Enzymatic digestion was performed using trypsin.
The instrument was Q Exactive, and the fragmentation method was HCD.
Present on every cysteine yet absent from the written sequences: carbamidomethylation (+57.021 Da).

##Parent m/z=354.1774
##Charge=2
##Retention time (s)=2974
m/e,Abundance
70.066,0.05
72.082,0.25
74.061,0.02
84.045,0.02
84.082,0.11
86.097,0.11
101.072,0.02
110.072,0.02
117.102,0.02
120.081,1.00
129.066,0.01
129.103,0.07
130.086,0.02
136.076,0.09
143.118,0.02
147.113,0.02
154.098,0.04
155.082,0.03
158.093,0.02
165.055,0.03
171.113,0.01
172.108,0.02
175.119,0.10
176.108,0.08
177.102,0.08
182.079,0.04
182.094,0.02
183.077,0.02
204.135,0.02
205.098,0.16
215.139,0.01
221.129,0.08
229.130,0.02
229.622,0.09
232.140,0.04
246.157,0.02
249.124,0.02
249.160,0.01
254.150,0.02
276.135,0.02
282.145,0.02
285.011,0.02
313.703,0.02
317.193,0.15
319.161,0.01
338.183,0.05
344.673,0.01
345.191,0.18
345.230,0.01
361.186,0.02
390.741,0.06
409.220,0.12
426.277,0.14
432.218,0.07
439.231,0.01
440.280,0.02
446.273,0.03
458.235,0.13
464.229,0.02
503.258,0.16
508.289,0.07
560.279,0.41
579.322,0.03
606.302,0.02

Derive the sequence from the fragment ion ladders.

The neutral mass of the precursor (m/z 354.1774, 2+) is 706.340 Da.

y series read C-terminus first; origin at water plus a proton (19.018):
y1 175.119: +156.101 = R
y2 246.157: +71.038 = A
y3 317.193: +71.036 = A
y4 432.218: +115.025 = D
y5 503.258: +71.040 = A
y6 560.279: +57.021 = G
Going from the last y ion to the whole peptide (MH+): 147.07 = F

We read the b series from the N-terminus, starting from a proton (1.007):
b2 205.098: +204.091 = tentatively F + G, order unknown
b3 276.135: +71.037 = A

matched_peptide = FGADAAR; calculated_mass = 706.340 Da.

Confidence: 99%
Assigned peaks:
- int(GA-CO), 101.072
- imm F, 120.081
- int(GA), 129.066
- y1-NH3, 158.093
- y1, 175.119
- a2, 177.102
- b2, 205.098
- y2-NH3, 229.130
- y2, 246.157
- b3, 276.135
- y3, 317.193
- y4, 432.218
- y5, 503.258
- y6, 560.279